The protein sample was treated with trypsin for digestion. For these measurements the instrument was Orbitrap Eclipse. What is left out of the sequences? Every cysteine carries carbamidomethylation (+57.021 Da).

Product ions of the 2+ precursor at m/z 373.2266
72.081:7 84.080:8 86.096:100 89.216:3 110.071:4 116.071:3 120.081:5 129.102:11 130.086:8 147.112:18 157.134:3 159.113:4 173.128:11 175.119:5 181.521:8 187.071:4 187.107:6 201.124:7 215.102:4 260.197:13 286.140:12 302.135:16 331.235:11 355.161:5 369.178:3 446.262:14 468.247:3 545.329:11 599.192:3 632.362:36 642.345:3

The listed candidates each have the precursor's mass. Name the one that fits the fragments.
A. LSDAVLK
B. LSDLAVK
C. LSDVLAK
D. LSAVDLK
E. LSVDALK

LSVDALK, labeled E. Count the b and y ions that match: 5 for A, 4 for B, 5 for C, 5 for D and 7 for E.

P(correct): 99%
Peaks accounted for: 72.081 (immonium V), 84.080 (immonium K-NH3), 86.096 (immonium L/I), 129.102 (y1-H2O), 130.086 (y1-NH3), 147.112 (y1), 159.113 (SV-CO internal), 173.128 (a2), 187.071 (DA internal), 187.107 (SV internal), 201.124 (b2), 215.102 (VD internal), 260.197 (y2), 286.140 (VDA internal), 302.135 (SVD internal), 331.235 (y3), 446.262 (y4), 468.247 (b5-H2O), 545.329 (y5), 632.362 (y6)